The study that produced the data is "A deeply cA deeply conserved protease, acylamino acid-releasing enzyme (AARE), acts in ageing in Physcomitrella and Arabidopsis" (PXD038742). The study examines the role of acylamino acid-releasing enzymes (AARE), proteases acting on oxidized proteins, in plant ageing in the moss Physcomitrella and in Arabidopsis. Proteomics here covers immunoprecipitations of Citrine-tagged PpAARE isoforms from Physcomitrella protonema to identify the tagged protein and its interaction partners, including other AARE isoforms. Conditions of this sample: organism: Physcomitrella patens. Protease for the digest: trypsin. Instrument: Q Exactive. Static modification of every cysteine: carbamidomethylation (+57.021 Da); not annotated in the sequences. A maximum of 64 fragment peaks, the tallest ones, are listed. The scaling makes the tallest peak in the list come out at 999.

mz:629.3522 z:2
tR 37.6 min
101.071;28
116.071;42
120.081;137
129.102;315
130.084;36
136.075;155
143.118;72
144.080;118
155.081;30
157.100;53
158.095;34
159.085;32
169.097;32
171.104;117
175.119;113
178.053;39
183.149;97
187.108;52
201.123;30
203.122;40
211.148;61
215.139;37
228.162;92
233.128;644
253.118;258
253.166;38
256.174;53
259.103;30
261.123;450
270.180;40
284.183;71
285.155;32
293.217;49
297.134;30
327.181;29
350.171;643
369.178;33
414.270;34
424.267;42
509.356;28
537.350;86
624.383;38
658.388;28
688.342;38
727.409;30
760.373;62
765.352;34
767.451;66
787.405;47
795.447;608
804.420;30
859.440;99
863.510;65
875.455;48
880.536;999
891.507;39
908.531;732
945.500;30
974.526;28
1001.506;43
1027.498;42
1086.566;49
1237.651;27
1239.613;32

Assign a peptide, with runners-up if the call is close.
RVPAISNGLPYA, probability 99%

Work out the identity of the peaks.
136.075 imm Y
253.118 y2
256.174 b2
259.103 int(SNG)
285.155 int(NGL)
350.171 y3
424.267 b4
509.356 a5
537.350 b5
624.383 b6
767.451 a8
795.447 b8
880.536 a9
891.507 b9-NH3
908.531 b9